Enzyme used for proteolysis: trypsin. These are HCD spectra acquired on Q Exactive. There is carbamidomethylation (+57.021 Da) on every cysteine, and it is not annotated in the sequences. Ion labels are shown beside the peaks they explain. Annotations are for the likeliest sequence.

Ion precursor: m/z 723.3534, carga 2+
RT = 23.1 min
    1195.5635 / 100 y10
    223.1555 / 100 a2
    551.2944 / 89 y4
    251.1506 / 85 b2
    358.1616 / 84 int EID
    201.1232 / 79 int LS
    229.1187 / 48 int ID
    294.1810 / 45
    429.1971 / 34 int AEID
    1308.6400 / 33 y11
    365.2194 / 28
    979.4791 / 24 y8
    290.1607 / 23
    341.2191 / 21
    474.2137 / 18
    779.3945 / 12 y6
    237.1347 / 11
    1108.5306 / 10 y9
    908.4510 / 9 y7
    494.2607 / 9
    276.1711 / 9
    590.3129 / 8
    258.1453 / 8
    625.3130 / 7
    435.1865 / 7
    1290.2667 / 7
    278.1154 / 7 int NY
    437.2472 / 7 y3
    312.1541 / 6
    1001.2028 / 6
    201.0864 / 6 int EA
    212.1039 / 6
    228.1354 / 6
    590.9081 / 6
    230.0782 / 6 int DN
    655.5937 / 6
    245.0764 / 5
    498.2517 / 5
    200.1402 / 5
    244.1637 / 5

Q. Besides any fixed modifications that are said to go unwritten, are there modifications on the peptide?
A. No, none to report.

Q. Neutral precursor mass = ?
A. Computed: 1444.692 Da. Method: (m/z − 1.00728) × 2.

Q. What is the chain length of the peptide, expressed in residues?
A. The peptide is 12 residues long.

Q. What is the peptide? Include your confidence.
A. HLSEAEIDNYVR, probability 99%

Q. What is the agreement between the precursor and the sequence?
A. Calculated m/z: 723.3546; error: -1.7 ppm.